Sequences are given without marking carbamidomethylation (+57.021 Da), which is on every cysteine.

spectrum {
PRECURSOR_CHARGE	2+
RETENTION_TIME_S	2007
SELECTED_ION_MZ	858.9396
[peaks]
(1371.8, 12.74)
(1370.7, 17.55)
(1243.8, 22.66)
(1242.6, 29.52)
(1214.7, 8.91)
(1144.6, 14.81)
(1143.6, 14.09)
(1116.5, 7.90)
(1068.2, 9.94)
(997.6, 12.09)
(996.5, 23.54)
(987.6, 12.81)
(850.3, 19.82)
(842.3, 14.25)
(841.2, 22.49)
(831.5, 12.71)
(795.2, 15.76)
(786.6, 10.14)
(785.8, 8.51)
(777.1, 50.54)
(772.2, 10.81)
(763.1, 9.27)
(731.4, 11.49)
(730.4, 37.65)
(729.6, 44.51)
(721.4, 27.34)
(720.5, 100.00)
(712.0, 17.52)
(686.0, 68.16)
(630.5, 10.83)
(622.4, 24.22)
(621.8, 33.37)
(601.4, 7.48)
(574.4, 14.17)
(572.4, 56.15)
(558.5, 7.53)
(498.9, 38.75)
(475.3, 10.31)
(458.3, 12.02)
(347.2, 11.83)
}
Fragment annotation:
- 347.2: y3
- 475.3: y4
- 574.4: y5
- 987.6: y8
- 1116.5: y9
- 601.4: b5
- 996.5: b8
- 498.9: b8(2+)
- 1143.6: b9
- 572.4: b9(2+)
- 1242.6: b10
- 621.8: b10(2+)
- 1370.7: b11
- 686.0: b11(2+)
- 729.6: b12(2+)
- 458.3: y4-17
- 720.5: b12-18(2+)
- 831.5: a7
- 850.3: p-18(2+)
- 997.6: b8 isotope
- 1243.8: b10 isotope
- 1371.8: b11 isotope
Candidate: RLEAMEEHFVQSLK
Certainty: 0.99
Calculated mass: 1715.8665 Da; Matched intensity: 65%; Bonds covered: 7 of 13; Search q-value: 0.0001; Precursor neutral mass: 1715.865 Da; Order not shown by the fragments: R1-M5, E7-H8, L13-K14

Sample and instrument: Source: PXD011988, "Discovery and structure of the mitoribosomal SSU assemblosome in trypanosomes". The origin of the sample is Trypanosoma brucei brucei TREU927. Sample conditions: strain: TREU927; material: affinity-purified mitoribosomal small subunit assembly intermediate. The proteins were cleaved with trypsin. The experiment used LTQ Orbitrap Elite as its mass spectrometer. Fragments were measured at unit resolution, so match them within 0.5 m/z.